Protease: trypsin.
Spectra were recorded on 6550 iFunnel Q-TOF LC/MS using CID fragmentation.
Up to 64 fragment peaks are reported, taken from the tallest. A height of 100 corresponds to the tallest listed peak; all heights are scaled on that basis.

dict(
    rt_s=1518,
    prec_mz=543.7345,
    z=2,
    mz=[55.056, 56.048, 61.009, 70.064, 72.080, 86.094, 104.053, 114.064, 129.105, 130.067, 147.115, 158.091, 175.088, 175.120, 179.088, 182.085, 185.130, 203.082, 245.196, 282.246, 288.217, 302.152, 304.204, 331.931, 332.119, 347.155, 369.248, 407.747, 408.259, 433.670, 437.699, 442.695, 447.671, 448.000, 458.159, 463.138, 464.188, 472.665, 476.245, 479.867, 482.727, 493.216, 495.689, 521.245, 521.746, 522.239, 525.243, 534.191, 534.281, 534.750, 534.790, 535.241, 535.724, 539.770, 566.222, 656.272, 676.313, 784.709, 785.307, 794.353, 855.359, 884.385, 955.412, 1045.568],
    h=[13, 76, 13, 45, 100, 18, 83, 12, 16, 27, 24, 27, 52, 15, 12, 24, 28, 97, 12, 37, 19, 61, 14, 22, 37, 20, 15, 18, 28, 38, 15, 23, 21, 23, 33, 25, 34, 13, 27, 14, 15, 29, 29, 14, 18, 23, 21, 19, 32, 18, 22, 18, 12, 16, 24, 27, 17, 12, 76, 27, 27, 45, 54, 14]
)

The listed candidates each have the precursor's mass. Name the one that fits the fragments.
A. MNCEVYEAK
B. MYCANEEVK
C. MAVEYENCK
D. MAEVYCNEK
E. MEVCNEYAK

C, sequence MAVEYENCK.

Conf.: very strong, 99%
Interpreted peaks: [(72.080, "V immonium"), (104.053, "M immonium"), (147.115, "y1"), (175.088, "a2"), (203.082, "b2"), (302.152, "b3"), (442.695, "y7++"), (493.216, "y4"), (656.272, "y5"), (785.307, "y6"), (884.385, "y7"), (955.412, "y8")]